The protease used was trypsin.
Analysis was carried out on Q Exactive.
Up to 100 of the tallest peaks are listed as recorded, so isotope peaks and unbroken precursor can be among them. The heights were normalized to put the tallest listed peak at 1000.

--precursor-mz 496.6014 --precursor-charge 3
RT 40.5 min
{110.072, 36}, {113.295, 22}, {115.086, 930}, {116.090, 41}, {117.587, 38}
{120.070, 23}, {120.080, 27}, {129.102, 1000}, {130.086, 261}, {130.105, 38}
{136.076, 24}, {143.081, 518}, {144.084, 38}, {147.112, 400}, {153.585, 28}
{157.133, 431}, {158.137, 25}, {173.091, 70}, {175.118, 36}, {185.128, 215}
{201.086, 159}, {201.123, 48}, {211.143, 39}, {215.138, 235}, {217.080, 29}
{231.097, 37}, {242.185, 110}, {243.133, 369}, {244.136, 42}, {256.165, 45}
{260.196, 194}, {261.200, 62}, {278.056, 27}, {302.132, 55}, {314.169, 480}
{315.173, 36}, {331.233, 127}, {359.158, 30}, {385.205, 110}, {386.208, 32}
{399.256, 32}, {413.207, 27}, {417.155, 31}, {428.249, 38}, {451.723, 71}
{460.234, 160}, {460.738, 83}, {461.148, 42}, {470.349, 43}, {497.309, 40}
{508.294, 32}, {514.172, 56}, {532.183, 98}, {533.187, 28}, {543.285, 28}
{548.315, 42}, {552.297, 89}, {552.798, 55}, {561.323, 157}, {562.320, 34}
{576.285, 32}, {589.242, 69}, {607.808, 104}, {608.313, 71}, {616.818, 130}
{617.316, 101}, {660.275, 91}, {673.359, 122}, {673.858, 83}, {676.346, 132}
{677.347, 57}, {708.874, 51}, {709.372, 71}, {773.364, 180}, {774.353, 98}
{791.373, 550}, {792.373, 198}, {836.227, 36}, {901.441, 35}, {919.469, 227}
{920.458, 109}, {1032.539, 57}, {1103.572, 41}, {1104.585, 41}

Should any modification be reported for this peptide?
Yes. Mods: deamidation on N8.

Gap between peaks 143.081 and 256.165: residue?
Measured gap 113.084 versus residue mass 113.084: a match to leucine or isoleucine (L/I).

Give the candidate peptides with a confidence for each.
AALEAIKN(deam)DTEALK (confidence 99%)

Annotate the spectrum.
115.086 (a2); 116.090 (a2 isotope); 129.102 (y1-H2O); 130.086 (y1-NH3); 130.105 (y1-H2O isotope); 143.081 (b2); 144.084 (b2 isotope); 147.112 (y1); 157.133 (int. AL-CO); 158.137 (int. AL-CO isotope); 173.091 (int. EA-CO); 185.128 (int. AL); 201.086 (int. EA); 215.138 (int. LE-CO); 217.080 (int. DT); 231.097 (int. TE); 242.185 (y2-H2O); 243.133 (int. LE); 244.136 (int. LE isotope); 256.165 (b3); 260.196 (y2); 261.200 (y2 isotope); 302.132 (int. TEA); 314.169 (int. ALE); 315.173 (int. ALE isotope); 331.233 (y3); 385.205 (b4); 386.208 (b4 isotope); 428.249 (int. AIKN(deam)); 451.723 (y8-NH3++); 460.234 (y8++); 460.738 (y8++ isotope); 461.148 (int. N(deam)DTE); 543.285 (y10-H2O++); 552.297 (y10++); 552.798 (y10++ isotope); 561.323 (y5); 607.808 (y11-H2O++); 608.313 (y11-H2O++ isotope); 616.818 (y11++); 617.316 (y11++ isotope); 673.359 (y12++); 673.858 (y12++ isotope); 676.346 (y6); 677.347 (y6 isotope); 708.874 (y13++); 709.372 (y13++ isotope); 773.364 (y7-H2O); 774.353 (y7-NH3); 791.373 (y7); 792.373 (y7 isotope); 919.469 (y8); 1032.539 (y9); 1103.572 (y10); 1104.585 (y10 isotope)

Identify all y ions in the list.
y1, y2, y3, y5, y6, y7, y8, y9, y10, y11, y12 and y13.

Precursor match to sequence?
Calc. m/z 496.6032, error -3.7 ppm.

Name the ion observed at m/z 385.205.
The ion b4 accounts for m/z 385.205: the first 4 residues (AALE), charge 1+.

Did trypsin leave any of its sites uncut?
Cleavage was missed after K7, for a total of 1.